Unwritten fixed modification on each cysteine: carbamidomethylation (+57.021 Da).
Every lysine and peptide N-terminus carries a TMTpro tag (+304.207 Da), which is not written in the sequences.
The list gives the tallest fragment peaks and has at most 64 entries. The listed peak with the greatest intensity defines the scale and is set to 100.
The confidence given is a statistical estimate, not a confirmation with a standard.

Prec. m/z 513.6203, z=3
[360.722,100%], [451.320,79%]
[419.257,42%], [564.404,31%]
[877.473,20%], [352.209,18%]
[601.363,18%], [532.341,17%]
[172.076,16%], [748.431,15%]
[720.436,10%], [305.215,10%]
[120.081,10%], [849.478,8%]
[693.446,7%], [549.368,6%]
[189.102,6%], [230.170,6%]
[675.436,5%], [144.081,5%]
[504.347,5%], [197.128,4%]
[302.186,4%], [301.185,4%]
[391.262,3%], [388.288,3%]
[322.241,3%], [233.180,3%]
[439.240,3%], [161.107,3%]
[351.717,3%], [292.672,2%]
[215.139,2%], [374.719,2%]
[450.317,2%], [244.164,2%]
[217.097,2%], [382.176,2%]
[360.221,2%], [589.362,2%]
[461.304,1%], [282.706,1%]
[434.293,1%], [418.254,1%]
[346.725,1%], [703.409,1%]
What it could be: {"NLS(+79.97)FEIK": "almost certain"}
PTMs: phosphorylation on S3
Monoisotopic mass: 1537.8402 Da
Error: -0.8 ppm
Bond coverage: 5 of 6
Protein's organism: Homo sapiens
Precursor neutral mass: 1537.839 Da
Order not shown by the fragments: S3-F4
Matched peaks:
451.320  y1+
564.404  y2+
282.706  y2++
693.446  y3+
419.257  b1+
532.341  b2+
434.293  y1-NH3+
675.436  y3-H2O+
601.363  b3-H3PO4+
748.431  b4-H3PO4+
877.473  b5-H3PO4+
391.262  a1+
504.347  a2+
120.081  imm F
305.215  whole tag

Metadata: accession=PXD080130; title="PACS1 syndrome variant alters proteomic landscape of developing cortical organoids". Species of origin: Homo sapiens. Recorded for this sample: material: cortical organoids. The protease used was trypsin. Mass spectrometer: Orbitrap Fusion Lumos. Fragmentation method: HCD.